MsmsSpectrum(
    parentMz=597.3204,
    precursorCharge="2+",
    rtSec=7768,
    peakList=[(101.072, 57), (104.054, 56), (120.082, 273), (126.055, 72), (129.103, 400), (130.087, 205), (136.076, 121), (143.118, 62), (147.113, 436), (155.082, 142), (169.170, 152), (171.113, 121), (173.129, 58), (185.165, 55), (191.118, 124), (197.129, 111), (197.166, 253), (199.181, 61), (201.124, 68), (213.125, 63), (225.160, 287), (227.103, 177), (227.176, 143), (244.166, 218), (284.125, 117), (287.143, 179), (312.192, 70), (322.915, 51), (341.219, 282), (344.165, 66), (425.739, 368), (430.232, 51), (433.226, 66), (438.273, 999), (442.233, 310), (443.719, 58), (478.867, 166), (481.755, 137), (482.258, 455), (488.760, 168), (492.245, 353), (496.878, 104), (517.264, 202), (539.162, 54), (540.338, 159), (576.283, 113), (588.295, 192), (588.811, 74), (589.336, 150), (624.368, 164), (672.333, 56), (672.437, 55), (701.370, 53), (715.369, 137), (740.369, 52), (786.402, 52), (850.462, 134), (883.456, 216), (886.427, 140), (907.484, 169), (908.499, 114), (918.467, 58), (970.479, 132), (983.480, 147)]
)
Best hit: (+42.01)-MLGPESVPPPK, probability 0.99
Modified residues: acetylation on the N-terminus
Elemental formula: C54H88N12O16S
Mass error: +8.4 ppm
Measured neutral mass: 1192.626 Da
Order not shown by the fragments: M1-L2, P4-E5, S6-V7
Marked peaks: y1+ at 147.11, y2+ at 244.17, y3+ at 341.22, y4+ at 438.27, y6+ at 624.37, y8+ at 850.46, y8++ at 425.74, y9+ at 907.48, b2+ at 287.14, b3+ at 344.17, y1-H2O+ at 129.10, y1-NH3+ at 130.09, internal-GPE at 284.13, imm. M at 104.05

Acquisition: Sample from Homo sapiens. The sample: material: colorectal tissue, microdissected cells (FFPE); clinical group: normal mucosa. The digestion used trypsin. The experiment used HCD for fragmentation.